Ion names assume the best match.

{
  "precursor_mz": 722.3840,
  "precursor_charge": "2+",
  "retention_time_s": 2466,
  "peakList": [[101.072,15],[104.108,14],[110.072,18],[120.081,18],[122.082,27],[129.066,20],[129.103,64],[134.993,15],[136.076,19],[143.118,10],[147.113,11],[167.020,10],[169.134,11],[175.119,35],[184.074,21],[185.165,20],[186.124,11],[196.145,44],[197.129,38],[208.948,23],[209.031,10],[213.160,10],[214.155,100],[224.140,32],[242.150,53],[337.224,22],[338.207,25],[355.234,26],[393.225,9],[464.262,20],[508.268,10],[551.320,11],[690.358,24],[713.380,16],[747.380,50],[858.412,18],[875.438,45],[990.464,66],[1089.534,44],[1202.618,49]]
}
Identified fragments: 175.119 (y1 +R) | 393.225 (y3 +FA) | 464.262 (y4 +A) | 690.358 (y6 +PE) | 747.380 (y7 +G) | 875.438 (y8 +Q) | 990.464 (y9 +D) | 1089.534 (y10 +V) | 1202.618 (y11 +L) | 242.150 (b2 +QI) | 355.234 (b3 +L) | 858.412 (y8-NH3) | 224.140 (b2-H2O) | 337.224 (b3-H2O) | 338.207 (b3-NH3) | 551.320 (b5-H2O) | 101.072 (a1) | 214.155 (a2) | 713.380 (parent-H2O²⁺) | 185.165 (LV-CO internal) | 213.160 (LV internal) | 120.081 (F immonium)
Candidates, best first:
#1 QILVDQGPEAFAR | confident
Modifications: none | Monoisotopic mass: 1442.7518 Da | Intensity explained: 65% | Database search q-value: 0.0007 | Measured neutral mass: 1442.753 Da | Residues the ladder does not order: Q1-I2, P8-E9, F11-A12

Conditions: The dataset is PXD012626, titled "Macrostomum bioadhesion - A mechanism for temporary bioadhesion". The sample is from Macrostomum lignano. The proteins underwent trypsin digestion. Data were collected with HCD fragmentation on Q Exactive.